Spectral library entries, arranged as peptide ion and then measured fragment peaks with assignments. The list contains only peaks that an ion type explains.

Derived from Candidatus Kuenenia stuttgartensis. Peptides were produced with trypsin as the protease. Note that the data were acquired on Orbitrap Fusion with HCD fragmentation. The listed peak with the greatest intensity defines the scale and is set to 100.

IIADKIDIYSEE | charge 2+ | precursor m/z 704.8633
> 136.0765(32) (imm(Y))
> 148.0612(26) (y1)
> 189.0881(14) (internal-SE-CO)
> 199.1816(100) (a2)
> 217.0831(36) (internal-SE)
> 227.1767(44) (b2)
> 259.0938(49) (y2-H2O)
> 277.1045(9) (y2)
> 364.1369(13) (y3)
> 428.2522(10) (internal-IADK)
> 541.3372(8) (b5)
> 654.4227(11) (b6)
> 769.4490(24) (b7)
> 882.5339(27) (b8)
> 1045.5978(11) (b9)
> 1164.5468(7) (y10-H2O)
> 1182.5580(48) (y10)
Reliability: almost certain, 99%